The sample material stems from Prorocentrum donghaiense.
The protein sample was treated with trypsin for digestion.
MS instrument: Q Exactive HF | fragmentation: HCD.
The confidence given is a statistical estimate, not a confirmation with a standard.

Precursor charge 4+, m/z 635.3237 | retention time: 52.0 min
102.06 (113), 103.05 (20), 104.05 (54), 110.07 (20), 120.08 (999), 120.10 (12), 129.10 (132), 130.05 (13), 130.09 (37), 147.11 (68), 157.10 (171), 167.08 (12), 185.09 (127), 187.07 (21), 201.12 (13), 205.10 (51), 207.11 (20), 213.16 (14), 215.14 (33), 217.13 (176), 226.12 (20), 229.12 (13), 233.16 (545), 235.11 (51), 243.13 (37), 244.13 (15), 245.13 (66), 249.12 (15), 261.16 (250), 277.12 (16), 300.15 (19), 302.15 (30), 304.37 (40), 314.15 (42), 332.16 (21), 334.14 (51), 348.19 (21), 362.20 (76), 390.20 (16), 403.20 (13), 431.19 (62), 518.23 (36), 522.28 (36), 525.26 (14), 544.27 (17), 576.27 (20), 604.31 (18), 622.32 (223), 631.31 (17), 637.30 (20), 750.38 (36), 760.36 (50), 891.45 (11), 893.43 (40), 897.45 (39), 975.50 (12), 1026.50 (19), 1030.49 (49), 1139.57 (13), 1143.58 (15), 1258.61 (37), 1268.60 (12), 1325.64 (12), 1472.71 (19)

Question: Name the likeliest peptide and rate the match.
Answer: LFSPFGEIEFIDLHRDPYTNK
How sure: confident, 99%
Next best: none

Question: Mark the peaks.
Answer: immonium E (102.06); immonium H (110.07); immonium F (120.08); y1-H2O (129.10); y1-NH3 (130.09); y1 (147.11); internal SP-CO (157.10); internal SP-H2O (167.08); internal SP (185.09); internal GE (187.07); internal ID-CO (201.12); internal FG (205.10); internal FS-CO (207.11); internal EI-CO (215.14); internal PF-CO (217.13); internal ID (229.12); a2 (233.16); internal FS (235.11); internal EI (243.13); y2-NH3 (244.13); internal PF (245.13); internal EF-CO (249.12); b2 (261.16); internal EF (277.12); internal GEI (300.15); internal FSP-H2O (314.15); internal FSP (332.16); internal FGE (334.14); b3 (348.19); y3 (362.20); internal IEF (390.20); internal PFGE (431.19); internal DLHR (522.28); y4 (525.26); internal PFGEI (544.27); y5-H2O (604.31); y5 (622.32); b6-H2O (631.31); b7-H2O (760.36); b8 (891.45); y7 (893.43); y8 (1030.49); b19(2+) (1139.57); y9 (1143.58); y10 (1258.61)